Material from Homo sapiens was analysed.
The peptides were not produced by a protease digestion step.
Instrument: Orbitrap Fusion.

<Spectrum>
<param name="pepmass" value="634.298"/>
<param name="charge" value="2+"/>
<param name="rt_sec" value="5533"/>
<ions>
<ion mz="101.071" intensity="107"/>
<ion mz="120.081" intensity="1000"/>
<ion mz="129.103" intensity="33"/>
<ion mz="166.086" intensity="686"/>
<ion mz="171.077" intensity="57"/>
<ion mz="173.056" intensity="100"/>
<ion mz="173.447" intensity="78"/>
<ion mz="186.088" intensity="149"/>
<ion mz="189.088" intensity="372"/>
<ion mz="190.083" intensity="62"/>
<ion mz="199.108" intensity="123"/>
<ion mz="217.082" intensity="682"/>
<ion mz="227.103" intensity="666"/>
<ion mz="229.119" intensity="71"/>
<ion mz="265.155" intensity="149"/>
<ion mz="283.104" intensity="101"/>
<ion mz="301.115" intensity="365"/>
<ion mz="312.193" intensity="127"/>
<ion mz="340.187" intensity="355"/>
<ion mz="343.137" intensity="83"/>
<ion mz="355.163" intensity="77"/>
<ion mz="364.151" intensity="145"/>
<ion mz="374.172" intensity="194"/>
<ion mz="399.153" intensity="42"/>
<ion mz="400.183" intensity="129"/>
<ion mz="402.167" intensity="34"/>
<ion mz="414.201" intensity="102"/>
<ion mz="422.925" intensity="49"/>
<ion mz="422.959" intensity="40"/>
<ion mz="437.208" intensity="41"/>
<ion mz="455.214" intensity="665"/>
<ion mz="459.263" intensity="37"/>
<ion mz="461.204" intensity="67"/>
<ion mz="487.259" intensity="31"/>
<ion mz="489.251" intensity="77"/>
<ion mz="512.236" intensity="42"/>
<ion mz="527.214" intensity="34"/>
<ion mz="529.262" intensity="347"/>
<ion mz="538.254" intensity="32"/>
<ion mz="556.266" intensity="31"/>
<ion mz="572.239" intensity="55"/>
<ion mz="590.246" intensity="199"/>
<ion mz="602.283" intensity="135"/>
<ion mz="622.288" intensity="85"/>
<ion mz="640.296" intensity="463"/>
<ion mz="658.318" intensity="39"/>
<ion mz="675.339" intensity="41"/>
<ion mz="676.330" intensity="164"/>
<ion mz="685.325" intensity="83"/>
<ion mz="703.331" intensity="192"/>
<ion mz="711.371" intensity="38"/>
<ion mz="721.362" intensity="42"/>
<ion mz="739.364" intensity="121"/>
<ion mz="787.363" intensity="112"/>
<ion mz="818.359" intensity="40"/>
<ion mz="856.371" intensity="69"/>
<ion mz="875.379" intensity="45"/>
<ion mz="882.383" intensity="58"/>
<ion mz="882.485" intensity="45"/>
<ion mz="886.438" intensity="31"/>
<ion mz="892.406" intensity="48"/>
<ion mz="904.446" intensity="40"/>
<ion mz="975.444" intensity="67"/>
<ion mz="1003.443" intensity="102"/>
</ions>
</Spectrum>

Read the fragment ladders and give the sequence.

Given a precursor m/z of 634.298 and a charge of 2+, the neutral mass equals 1266.581 Da.

y series read C-terminus first; origin at water plus a proton (19.018):
y1 166.086: +147.068 = F
y2 265.155: +99.069 = V
y ion 904.446: +639.291 = an unassigned stretch
The gap from the last y ion to the whole peptide (MH+) is 363.14, which corresponds to an unassigned stretch

Here is the b series, read from the N-terminus and starting from a proton (1.007):
b2 217.082: +216.075 = a gap that could be C + L/I, or D + T, or E + S
b3 364.151: +147.069 = F
b4 461.204: +97.053 = P
b5 590.246: +129.042 = E
b6 703.331: +113.085 = L/I
b7 818.359: +115.028 = D
b8 875.379: +57.020 = G
b9 1003.443: +128.064 = Q
MH+ - H2O - last b ion: 246.14 = a gap that could be F + V

Partial sequence: [216.075 Da]FPELDGQVF. Any L could be I.

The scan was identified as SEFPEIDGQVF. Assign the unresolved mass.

216.075 = SE (calculated 216.075)
Its calculated mass is 1266.577 Da, and the precursor gives 1266.581.

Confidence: 99%
Identified fragments: 166.086 (y(1)), 265.155 (y(2)), 904.446 (y(8)), 217.082 (b(2)), 364.151 (b(3)), 461.204 (b(4)), 590.246 (b(5)), 703.331 (b(6)), 818.359 (b(7)), 875.379 (b(8)), 1003.443 (b(9)), 886.438 (y(8)-18), 572.239 (b(5)-18), 685.325 (b(6)-18), 189.088 (a(2)), 675.339 (a(6)), 975.444 (a(9)), 301.115 (internal DGQ), 340.187 (internal PEI), 374.172 (internal EFP), 400.183 (internal DGQV), 414.201 (internal IDGQ), 455.214 (internal PEID), 487.259 (internal FPEI), 512.236 (internal PEIDG), 640.296 (internal PEIDGQ), 101.071 (Q immonium), 120.081 (F immonium)